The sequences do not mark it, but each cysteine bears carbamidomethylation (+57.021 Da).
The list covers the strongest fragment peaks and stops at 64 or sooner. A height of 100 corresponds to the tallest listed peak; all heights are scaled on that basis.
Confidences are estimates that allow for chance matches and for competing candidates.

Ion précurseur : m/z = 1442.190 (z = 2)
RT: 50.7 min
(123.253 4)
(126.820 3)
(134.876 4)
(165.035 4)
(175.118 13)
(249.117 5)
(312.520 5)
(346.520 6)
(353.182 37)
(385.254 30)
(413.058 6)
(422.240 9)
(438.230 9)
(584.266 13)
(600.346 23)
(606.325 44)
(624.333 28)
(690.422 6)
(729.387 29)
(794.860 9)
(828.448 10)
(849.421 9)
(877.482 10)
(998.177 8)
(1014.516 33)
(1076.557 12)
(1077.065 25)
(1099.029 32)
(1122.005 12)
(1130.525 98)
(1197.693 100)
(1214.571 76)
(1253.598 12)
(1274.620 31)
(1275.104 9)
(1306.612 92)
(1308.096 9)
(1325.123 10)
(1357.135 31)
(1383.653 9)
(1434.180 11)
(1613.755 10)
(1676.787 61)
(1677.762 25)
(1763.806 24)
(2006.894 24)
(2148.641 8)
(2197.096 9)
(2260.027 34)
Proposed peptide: VATPSPAPGVNESPMM(+15.99)TWGEVENTPLR (leaning); VATPSPAPGVNESPM(+15.99)MTWGEVENTPLR (doubtful)
Measured neutral mass: 2882.365 Da
Peaks accounted for (first sequence): 175.118 y1, 353.182 internal PSPA, 385.254 y3, 422.240 internal PAPGV, 438.230 b5-H2O, 584.266 internal PGVNES, 600.346 y5, 606.325 b7-H2O, 624.333 b7, 729.387 y6, 828.448 y7, 877.482 b10, 1014.516 y9, 1122.005 y20-NH3++, 1130.525 y20++, 1214.571 y22++, 1306.612 y24++, 1357.135 y25++, 1383.653 y26-H2O++, 1676.787 y14, 1763.806 y15, 2006.894 y17, 2260.027 y20

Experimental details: This one is from Homo sapiens. The fragmentation method was HCD.